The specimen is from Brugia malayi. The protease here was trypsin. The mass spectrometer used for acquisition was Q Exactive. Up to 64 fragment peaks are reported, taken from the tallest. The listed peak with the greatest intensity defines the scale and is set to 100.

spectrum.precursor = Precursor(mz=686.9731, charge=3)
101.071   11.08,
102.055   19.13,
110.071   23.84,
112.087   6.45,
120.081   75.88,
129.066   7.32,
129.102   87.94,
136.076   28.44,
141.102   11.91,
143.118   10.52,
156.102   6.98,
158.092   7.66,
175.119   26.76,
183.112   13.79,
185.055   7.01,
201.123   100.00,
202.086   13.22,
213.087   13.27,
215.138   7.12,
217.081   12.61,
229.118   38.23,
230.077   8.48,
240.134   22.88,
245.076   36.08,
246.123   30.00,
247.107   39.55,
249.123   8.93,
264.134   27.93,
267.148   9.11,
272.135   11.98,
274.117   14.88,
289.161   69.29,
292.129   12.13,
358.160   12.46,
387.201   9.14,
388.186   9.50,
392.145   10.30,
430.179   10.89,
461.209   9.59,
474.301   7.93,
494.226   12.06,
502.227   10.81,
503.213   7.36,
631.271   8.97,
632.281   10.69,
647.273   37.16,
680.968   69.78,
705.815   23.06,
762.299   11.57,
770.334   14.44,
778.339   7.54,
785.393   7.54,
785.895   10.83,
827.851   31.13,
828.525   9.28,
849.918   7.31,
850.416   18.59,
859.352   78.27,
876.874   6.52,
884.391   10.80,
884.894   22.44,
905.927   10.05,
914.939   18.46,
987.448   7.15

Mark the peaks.
175.12: y1 +R, 289.16: y2 +N, 461.21: y4 +GD, 647.27: y6 +GE, 762.30: y7 +D, 859.35: y8 +P, 430.18: y8^2, 987.45: y9 +K, 494.23: y9^2, 632.28: y11^2 +FE, 705.82: y12^2 +F, 770.33: y13^2 +E, 827.85: y14^2 +D, 884.39: y15^2 +I, 292.13: b2 +QY, 158.09: y1-NH3, 272.14: y2-NH3, 274.12: b2-H2O, 387.20: b3-H2O, 388.19: b3-NH3, 502.23: b4-H2O, 503.21: b4-NH3, 631.27: b5-H2O, 778.34: b6-H2O, 876.87: b15-H2O^2, 101.07: a1, 264.13: a2, 680.97: p-H2O^3, 201.12: int ID-CO, 213.09: int PD, 217.08: int DE-CO, 229.12: int ID, 230.08: int DN, 245.08: int DE, 358.16: int IDE, 392.15: int DEF, 102.06: Imm-E, 112.09: Imm-R-NH3, 120.08: Imm-F, 136.08: Imm-Y, 884.89: y15^2+i

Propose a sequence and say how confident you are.
1. QYIDEFFEKPDGEGDNR (99%)

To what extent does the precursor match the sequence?
Calculated m/z 686.9728 implies an error of +0.4 ppm.

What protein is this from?
Bm9329 (Bm9329, A0A4E9FH70), residues 53 to 69.

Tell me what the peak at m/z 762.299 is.
Ion: y7. m/z: 762.299. Corresponds to the last 7 residues (DGEGDNR), charge 1+.